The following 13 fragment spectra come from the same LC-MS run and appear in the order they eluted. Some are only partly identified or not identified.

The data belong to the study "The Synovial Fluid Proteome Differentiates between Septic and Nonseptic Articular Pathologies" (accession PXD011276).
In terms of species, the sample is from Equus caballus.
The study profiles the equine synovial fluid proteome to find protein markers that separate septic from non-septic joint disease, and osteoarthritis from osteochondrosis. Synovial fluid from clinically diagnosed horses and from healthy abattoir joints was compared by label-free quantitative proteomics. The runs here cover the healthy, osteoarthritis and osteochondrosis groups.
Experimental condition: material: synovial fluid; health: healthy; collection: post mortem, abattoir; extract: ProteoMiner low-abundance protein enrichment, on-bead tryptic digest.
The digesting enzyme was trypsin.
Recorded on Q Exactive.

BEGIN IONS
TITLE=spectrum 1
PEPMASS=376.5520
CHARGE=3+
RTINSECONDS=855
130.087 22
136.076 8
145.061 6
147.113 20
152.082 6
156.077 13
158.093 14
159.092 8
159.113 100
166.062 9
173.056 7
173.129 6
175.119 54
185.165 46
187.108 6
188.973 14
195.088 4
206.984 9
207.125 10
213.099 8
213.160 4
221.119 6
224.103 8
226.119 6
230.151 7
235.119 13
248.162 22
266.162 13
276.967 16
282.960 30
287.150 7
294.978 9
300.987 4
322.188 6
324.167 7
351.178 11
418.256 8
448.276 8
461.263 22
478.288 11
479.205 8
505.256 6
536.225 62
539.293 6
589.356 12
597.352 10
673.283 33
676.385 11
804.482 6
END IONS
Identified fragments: y_1 = 147.113; y_2 = 248.162; y_4 = 448.276; y_6 = 676.385; y_7 = 804.482; b_2 = 187.108; b_3 = 324.167; y_1-NH3 = 130.087; y_2-H2O = 230.151; a_2 = 159.113
Proposed peptide: SVHKVESITK
Estimated confidence: 99%

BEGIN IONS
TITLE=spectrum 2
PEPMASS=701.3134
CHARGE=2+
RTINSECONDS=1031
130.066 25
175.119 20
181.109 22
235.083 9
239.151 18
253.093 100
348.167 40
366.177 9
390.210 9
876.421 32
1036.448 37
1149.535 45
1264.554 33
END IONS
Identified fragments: y_1 = 175.119; y_3 = 390.210; y_8 = 876.421; y_9 = 1036.448; y_10 = 1149.535; y_11 = 1264.554; b_2 = 253.093; b_3 = 366.177; b_2-H2O = 235.083; b_3-H2O = 348.167
Proposed peptide: HDLC[Carbamidomethyl]SAAQENTR
Estimated confidence: 99%

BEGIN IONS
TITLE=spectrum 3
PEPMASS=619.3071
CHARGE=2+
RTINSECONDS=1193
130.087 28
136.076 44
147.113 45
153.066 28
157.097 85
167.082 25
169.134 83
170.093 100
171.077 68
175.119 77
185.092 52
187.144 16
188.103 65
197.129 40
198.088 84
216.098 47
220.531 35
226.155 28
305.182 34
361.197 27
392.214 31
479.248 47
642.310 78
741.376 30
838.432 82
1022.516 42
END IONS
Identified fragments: y_1 = 147.113; y_3 = 305.182; y_4 = 392.214; y_5 = 479.248; y_6 = 642.310; y_7 = 741.376; y_8 = 838.432; y_10 = 1022.516; b_2 = 216.098; y_1-NH3 = 130.087; b_2-H2O = 198.088; a_2 = 188.103; int SP-CO = 157.097; int SP-H2O = 167.082; int PV-CO = 169.134; int SP = 185.092; int PV = 197.129; imm(Y) = 136.076
Proposed peptide: QSPSPVYSSSAK
Estimated confidence: 99%

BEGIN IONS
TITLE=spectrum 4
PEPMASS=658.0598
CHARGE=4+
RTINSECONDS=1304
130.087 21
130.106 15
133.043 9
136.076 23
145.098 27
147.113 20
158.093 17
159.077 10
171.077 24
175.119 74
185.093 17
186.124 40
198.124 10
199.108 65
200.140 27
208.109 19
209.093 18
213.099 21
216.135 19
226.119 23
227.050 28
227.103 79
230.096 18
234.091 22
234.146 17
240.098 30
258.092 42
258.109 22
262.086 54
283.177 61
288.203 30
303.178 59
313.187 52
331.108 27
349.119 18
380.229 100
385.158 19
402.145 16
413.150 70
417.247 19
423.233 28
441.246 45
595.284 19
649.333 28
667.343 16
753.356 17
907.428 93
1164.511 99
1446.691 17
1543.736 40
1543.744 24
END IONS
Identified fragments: y_1 = 175.119; y_2 = 303.178; y_4 = 595.284; y_6 = 753.356; y_8 = 907.428; y_10 = 1164.511; y_13 = 1446.691; y_14 = 1543.736; b_2 = 262.086; b_3 = 349.119; y_1-NH3 = 158.093; b_3-H2O = 331.108; b_4-H2O = 402.145; a_2 = 234.091; int PGK = 283.177; int PSK = 313.187; int PPGK = 380.229; int PSKQ = 441.246; int PEPSKQ = 667.343; imm(C(cam)) = 133.043; imm(Y) = 136.076
Proposed peptide: TC[Carbamidomethyl]SAPEPSKQPPGKPC[Carbamidomethyl]PGSAYEQR
Estimated confidence: 90%

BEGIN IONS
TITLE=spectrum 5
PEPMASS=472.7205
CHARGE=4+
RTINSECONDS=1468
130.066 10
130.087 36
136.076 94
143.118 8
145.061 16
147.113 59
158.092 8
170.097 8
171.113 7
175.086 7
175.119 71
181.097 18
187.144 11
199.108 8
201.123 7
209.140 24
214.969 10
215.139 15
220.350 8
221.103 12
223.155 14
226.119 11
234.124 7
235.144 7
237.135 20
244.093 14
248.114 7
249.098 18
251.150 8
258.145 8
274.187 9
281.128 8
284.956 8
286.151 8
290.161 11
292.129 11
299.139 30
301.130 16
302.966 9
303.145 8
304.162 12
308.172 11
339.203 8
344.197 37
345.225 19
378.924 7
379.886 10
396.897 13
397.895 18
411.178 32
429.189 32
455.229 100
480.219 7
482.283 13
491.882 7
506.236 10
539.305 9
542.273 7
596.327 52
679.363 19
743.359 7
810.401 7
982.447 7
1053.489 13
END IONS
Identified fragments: y_1 = 175.119; y_2 = 274.187; y_3 = 345.225; y_4 = 482.283; y_5 = 539.305; y_6 = 596.327; y_7 = 743.359; b_2 = 145.061; y_1-NH3 = 158.092; y_7-CH4SO = 679.363; y_8-CH4SO = 810.401; y_8-NH3 2+ = 429.189; y_10-CH4SO = 982.447; y_11-CH4SO = 1053.489; b_3-H2O = 226.119; int AGD = 244.093; int HVA = 308.172; imm(Y) = 136.076
Proposed peptide: SGVYQHVAGDMM[Oxidation]GGHAVR
Estimated confidence: 80%
Other possibilities: SGVYQHVAGDM[Oxidation]MGGHAVR (confidence 5%)
The peaks do not settle the modification site.

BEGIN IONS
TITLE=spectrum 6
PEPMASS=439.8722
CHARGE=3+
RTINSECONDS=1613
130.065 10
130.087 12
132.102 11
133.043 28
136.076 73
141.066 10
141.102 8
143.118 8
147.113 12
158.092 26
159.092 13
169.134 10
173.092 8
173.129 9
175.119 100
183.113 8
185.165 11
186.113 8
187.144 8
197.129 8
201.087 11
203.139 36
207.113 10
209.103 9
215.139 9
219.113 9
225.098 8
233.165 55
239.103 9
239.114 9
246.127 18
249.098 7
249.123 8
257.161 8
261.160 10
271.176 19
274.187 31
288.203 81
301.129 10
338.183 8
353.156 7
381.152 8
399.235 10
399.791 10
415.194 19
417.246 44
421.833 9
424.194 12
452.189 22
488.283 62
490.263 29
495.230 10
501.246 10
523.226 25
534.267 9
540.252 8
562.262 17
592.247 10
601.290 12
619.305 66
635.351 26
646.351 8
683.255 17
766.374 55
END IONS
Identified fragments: y_1 = 175.119; y_2 = 288.203; y_3 = 417.246; y_4 = 488.283; y_5 = 635.351; b_4 = 381.152; b_5 = 452.189; b_6 = 523.226; b_7 = 683.255; y_1-NH3 = 158.092; y_2-NH3 = 271.176; y_3-H2O = 399.235; a_4 = 353.156; a_5 = 424.194; a_6 = 495.230; imm(C(cam)) = 133.043
Proposed peptide: GGEHAAC[Carbamidomethyl]FAELR
Estimated confidence: 99%

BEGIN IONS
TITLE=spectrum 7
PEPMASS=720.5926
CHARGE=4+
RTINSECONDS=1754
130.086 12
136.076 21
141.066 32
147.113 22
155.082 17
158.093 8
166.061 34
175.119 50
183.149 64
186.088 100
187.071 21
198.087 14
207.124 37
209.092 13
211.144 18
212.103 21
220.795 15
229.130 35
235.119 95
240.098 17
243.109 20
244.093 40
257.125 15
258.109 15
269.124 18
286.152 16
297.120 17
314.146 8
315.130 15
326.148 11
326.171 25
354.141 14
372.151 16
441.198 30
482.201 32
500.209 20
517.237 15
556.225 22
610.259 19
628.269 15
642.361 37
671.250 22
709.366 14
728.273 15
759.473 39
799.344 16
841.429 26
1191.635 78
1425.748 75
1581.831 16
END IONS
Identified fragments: y_1 = 175.119; y_11 = 841.429; y_14 = 1191.635; y_16 = 1425.748; y_18 = 1581.831; b_3 = 186.088; b_4 = 257.125; b_5 = 314.146; b_7 = 500.209; b_8 = 628.269; b_7-H2O = 482.201; b_8-H2O = 610.259; a_3 = 158.093; a_4 = 229.130; a_5 = 286.152; int PGG = 212.103; int GGAG = 243.109; int GGE = 244.093; int PGGG = 269.124; int GEQ-H2O = 297.120; int GEQ = 315.130; int PLD = 326.171; int GGEQ = 372.151; int PLDD = 441.198; int PLDDD = 556.225; int PLDDDD = 671.250
Proposed peptide: AGGAGGEQPLDDDDGVPHPPRPGGGAAAAGGR
Estimated confidence: 90%

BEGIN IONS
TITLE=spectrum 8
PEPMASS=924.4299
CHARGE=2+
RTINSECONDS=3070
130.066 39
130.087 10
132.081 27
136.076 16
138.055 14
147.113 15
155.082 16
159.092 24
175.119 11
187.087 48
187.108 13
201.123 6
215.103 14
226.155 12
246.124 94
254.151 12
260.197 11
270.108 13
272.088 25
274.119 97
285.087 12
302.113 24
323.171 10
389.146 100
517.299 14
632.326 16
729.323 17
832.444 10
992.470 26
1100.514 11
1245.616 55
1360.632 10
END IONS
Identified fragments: y_1 = 147.113; y_2 = 260.197; y_4 = 517.299; y_5 = 632.326; y_7 = 832.444; y_8 = 992.470; y_11 = 1245.616; y_12 = 1360.632; b_2 = 274.119; b_3 = 389.146; y_1-NH3 = 130.087; a_2 = 246.124; int PG = 155.082; int DV-CO = 187.108; int SL = 201.123; int DV = 215.103; int PGV = 254.151; int DPG = 270.108; int WD = 302.113; imm(W) = 159.092
Proposed peptide: SWDVDPGVC[Carbamidomethyl]SLDEQLK
Estimated confidence: 99%

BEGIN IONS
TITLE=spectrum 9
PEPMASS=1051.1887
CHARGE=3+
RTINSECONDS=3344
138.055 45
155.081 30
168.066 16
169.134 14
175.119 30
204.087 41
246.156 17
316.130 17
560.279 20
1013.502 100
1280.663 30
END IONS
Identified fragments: y_1 = 175.119; y_2 = 246.156; y_6 = 560.279; y_10 = 1013.502; y_13 = 1280.663; b_2 = 316.130; int GP = 155.081
Proposed peptide: EWLAAGGPEGLDGPPAAGPAGPGLPVQEGGAEAR
Estimated confidence: 60%

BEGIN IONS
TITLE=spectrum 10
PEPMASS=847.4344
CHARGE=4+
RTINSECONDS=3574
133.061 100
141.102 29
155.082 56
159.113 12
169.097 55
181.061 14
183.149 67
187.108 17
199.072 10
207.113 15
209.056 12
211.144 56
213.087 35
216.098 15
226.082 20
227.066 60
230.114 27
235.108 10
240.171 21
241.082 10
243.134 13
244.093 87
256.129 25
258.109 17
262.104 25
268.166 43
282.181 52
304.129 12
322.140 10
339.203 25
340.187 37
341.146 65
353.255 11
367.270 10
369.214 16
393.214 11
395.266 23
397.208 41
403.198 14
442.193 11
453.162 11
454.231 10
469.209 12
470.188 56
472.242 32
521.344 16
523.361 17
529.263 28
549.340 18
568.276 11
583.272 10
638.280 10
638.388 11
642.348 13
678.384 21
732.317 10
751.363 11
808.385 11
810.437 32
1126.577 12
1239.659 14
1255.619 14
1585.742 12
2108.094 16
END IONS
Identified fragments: y_1 = 133.061; y_2 = 262.104; y_4 = 472.242; y_5 = 529.263; y_6 = 642.348; y_8 = 810.437; b_2 = 187.108; b_5 = 568.276; b_10 = 1126.577; b_11 = 1255.619; b_14 = 1585.742; b_19 = 2108.094; y_2-H2O = 244.093; y_4-H2O = 454.231; b_2-H2O = 169.097; b_3-H2O = 256.129; b_4-H2O = 403.198; a_2 = 159.113; int LGP = 268.166; int PLA = 282.181; int SSF-H2O = 304.129; int SSF = 322.140; int PALG = 339.203; int PLE = 340.187; int PDQ = 341.146; int PLAL = 395.266; int ALPD = 397.208; int SSFF = 469.209; int PDQE = 470.188; int PALGPL = 549.340; int PDQEPA = 638.280
Proposed peptide: VSSFFSTLKEESQDKPLALPDQEPALGPLEN
Estimated confidence: 90%

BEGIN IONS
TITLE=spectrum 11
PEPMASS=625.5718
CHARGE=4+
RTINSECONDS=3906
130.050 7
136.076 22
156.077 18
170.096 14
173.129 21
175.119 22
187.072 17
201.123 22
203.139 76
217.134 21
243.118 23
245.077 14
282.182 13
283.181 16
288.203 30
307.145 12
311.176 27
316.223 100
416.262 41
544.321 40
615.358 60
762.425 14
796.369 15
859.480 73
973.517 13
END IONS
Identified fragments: y_1 = 175.119; y_2 = 288.203; y_4 = 416.262; y_5 = 544.321; y_6 = 615.358; y_7 = 762.425; y_8 = 859.480; y_9 = 973.517; b_9-NH3 = 796.369; int SL-CO = 173.129; int AD = 187.072; int SL = 201.123; int DE = 245.077
Proposed peptide: VSNGAGPMVVSLVADENPFAQGALR
Estimated confidence: 90%

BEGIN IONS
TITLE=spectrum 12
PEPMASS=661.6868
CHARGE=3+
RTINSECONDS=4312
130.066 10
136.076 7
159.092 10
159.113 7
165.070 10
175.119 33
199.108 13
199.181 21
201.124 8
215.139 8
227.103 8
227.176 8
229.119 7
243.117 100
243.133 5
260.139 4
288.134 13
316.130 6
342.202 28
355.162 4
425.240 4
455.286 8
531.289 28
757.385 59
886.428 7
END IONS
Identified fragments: y_1 = 175.119; y_5 = 531.289; y_7 = 757.385; y_8 = 886.428; b_2 = 227.176; b_3 = 342.202; b_4 = 455.286; a_2 = 199.181; int EP-CO = 199.108; int LD-CO = 201.124; int IT = 215.139; int EP = 227.103; int LD = 229.119; int EL = 243.133; int TW-CO = 260.139; int TW = 288.134; int WE = 316.130; int PEGA = 355.162; imm(W) = 159.092
Proposed peptide: LLDLITWELEPEGALDR
Estimated confidence: 90%

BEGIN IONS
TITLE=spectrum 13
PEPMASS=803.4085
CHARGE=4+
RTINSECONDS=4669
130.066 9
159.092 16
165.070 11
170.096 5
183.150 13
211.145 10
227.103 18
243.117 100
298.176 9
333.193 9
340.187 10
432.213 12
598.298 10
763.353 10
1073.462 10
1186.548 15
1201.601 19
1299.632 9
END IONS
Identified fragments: y_2 = 333.193; y_6 = 763.353; y_10 = 1201.601; b_10 = 1073.462; b_11 = 1186.548; b_12 = 1299.632; int PLS = 298.176; int IPE = 340.187; int PLSWN = 598.298; imm(W) = 159.092
Proposed peptide: DSLSSHNQFGILPLSWNIPELVNMGQWK
Estimated confidence: 60%